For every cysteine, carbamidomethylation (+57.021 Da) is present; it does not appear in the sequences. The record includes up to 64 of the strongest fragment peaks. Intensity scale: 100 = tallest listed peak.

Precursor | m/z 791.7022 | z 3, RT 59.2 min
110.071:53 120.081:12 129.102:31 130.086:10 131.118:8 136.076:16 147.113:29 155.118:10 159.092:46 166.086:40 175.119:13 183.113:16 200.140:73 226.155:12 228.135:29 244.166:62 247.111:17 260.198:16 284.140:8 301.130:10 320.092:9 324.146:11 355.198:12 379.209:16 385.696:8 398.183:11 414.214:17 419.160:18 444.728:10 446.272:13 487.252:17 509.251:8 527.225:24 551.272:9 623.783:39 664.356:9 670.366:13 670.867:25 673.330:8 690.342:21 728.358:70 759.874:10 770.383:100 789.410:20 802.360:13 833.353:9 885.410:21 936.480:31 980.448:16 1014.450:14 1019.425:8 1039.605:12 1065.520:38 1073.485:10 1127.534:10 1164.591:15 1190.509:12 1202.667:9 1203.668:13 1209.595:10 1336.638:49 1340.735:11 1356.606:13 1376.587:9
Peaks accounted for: {"y1 +K": 147.113, "y2 +P": 244.166, "y4 +NE": 487.252, "y5 +W": 673.330, "y6 +P": 770.383, "y6++": 385.696, "y7 +D": 885.410, "y8 +E": 1014.450, "y9 +L": 1127.534, "y12 +GGD": 1356.606, "y17++": 980.448, "y18++ +W": 1073.485, "b2 +NL": 228.135, "b3 +W": 414.214, "b4 +H": 551.272, "b5 +L": 664.356, "b7++ +SH": 444.728, "b8++ +E": 509.251, "b11++ +GGD": 623.783, "b14++ +LED": 802.360, "y1-H2O": 129.102, "y1-NH3": 130.086, "y2-H2O": 226.155, "y3-H2O": 355.198, "a2": 200.140, "internal PW": 284.140, "internal WN": 301.130, "internal WH": 324.146, "internal PWN": 398.183, "internal PWNE": 527.225, "immonium H": 110.071, "immonium W": 159.092}
Likeliest peptide: NLWHLSHEGGDLEDPWNEPK
Estimated probability: 0.99
Formula: C106H149N29O34
Theoretical neutral mass: 2372.0822 Da
Protein: Argininosuccinate synthase (argG, A0A857DFM7)
Protein positions: 178-197
Residues the ladder does not order: N1-L2, S6-H7, G9-D11, N17-E18

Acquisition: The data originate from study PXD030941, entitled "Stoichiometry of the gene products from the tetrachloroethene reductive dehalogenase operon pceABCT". The sample was prepared from Dehalobacter restrictus. Protein cleavage by trypsin. Measured on Orbitrap Exploris 480 (HCD).